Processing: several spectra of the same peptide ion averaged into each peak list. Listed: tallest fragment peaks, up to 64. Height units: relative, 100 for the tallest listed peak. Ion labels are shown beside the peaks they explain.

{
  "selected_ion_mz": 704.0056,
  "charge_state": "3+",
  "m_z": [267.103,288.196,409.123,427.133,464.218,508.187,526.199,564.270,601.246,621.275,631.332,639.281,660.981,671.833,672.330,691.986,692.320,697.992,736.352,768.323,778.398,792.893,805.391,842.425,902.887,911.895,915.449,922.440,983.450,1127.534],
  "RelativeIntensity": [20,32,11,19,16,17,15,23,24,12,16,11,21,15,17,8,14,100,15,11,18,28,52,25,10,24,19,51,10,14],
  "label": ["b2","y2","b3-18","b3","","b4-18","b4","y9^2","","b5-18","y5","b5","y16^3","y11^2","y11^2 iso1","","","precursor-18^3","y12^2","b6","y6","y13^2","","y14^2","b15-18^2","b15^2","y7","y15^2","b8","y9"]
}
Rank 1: EHC(+57.02)VIESKPDHFLDDLR (very high)
PTMs: carbamidomethylation on C3
Chemical formula: C91H140N26O30S
Theoretical neutral mass: 2108.9949 Da
Share of listed intensity explained: 83%
Bond coverage: 11 of 16

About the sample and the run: The sample was taken from Zea mays. The spectra were recorded with CID fragmentation.